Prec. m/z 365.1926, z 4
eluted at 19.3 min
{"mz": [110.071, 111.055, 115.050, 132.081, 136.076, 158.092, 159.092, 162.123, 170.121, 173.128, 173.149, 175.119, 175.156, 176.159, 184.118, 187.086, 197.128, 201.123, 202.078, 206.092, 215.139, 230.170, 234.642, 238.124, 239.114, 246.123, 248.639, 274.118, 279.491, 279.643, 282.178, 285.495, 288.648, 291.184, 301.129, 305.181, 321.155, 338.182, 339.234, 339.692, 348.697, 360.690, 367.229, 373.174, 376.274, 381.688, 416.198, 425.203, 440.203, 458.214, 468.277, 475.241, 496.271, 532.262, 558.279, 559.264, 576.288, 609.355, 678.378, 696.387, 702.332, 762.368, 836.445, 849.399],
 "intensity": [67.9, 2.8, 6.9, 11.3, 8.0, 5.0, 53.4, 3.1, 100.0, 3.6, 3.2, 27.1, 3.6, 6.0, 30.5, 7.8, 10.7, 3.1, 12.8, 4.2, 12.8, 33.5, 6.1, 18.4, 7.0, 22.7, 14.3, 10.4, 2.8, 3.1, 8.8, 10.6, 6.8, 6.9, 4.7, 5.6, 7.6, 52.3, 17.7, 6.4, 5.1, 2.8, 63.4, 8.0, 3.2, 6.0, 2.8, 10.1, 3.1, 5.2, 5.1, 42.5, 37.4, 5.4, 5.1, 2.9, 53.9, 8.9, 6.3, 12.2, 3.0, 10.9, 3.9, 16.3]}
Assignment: (tmt)-HELSWTHYR
Probability: 0.99
Also possible: none in contention
PTMs: a TMT 6/10/11-plex tag on the N-terminus
Elemental formula: C64[13C]4H97N18[15N]O17
Monoisotopic mass: 1456.7414 Da
Backbone bonds with an ion: 8 of 8
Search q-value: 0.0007
Measured neutral mass: 1456.741 Da
Peak identities:
- 175.119: y1
- 338.182: y2
- 475.241: y3
- 238.124: y3^2
- 576.288: y4
- 288.648: y4^2
- 762.368: y5
- 381.688: y5^2
- 849.399: y6
- 425.203: y6^2
- 367.229: b1
- 184.118: b1^2
- 496.271: b2
- 248.639: b2^2
- 609.355: b3
- 305.181: b3^2
- 696.387: b4
- 348.697: b4^2
- 158.092: y1-NH3
- 321.155: y2-NH3
- 458.214: y3-NH3
- 558.279: y4-H2O
- 559.264: y4-NH3
- 279.643: y4-H2O^2
- 373.174: y5-NH3^2
- 416.198: y6-H2O^2
- 678.378: b4-H2O
- 339.692: b4-H2O^2
- 339.234: a1
- 468.277: a2
- 360.690: prec-H2O^4
- 173.128: internal LS-CO
- 201.123: internal LS
- 239.114: internal TH
- 246.123: internal SW-CO
- 274.118: internal SW
- 301.129: internal HY
- 110.071: Imm-H
- 136.076: Imm-Y
- 159.092: Imm-W
- 230.170: intact tag

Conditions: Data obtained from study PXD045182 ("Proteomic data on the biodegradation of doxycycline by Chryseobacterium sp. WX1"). The analysed material came from Chryseobacterium sp. P567. The sample: strain: WX1; material: cells; time: 24 h; medium: doxycycline degradation medium. Proteolytic enzyme: trypsin. Instrument: Orbitrap Exploris 480; fragmentation: HCD.